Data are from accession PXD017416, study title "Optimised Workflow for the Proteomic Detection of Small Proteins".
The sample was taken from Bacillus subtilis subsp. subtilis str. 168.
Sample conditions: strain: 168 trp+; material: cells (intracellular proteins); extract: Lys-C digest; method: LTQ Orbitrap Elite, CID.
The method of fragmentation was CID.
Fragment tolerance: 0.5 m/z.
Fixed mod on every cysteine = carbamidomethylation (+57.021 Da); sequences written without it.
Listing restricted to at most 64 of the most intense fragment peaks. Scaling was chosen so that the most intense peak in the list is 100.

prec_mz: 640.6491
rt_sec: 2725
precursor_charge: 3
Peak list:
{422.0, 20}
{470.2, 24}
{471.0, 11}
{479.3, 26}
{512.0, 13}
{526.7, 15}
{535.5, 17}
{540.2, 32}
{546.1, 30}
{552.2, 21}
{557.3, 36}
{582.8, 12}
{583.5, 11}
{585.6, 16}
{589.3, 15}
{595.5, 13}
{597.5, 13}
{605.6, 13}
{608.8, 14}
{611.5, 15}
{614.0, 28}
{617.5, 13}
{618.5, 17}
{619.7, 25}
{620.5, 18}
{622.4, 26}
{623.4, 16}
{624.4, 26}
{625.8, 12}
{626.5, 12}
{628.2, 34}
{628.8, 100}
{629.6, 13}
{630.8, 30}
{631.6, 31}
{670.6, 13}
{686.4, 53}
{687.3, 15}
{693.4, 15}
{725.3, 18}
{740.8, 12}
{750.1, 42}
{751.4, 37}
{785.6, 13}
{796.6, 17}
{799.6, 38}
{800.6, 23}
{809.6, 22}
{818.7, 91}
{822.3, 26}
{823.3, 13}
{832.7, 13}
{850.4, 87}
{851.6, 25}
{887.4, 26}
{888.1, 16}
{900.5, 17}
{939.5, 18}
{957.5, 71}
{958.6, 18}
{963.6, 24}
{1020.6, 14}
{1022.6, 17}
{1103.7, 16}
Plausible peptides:
  (+26)-EEHLTDVIGTLESHGEK, strong
Mods: an acetaldehyde adduct on the N-terminus; Theoretical neutral mass: 1918.9272 Da; Precursor error: -0.9 ppm; Cleavages seen: 12 of 16; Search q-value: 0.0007; Protein's organism: Bacillus subtilis; Observed mass: 1918.925 Da; Order not shown by the fragments: E1-E2, T5-D6, H14-E16
Peak assignments:
* 470.2 = y4
* 557.3 = y5
* 686.4 = y6
* 799.6 = y7
* 900.5 = y8
* 957.5 = y9
* 479.3 = y9^2
* 585.6 = y11^2
* 693.4 = y13^2
* 750.1 = y14^2
* 818.7 = y15^2
* 546.1 = y15^3
* 751.4 = b6
* 850.4 = b7
* 963.6 = b8
* 1020.6 = b9
* 887.4 = b16^2
* 687.3 = y6 iso1
* 800.6 = y7 iso1
* 851.6 = b7 iso1
* 958.6 = y9 iso1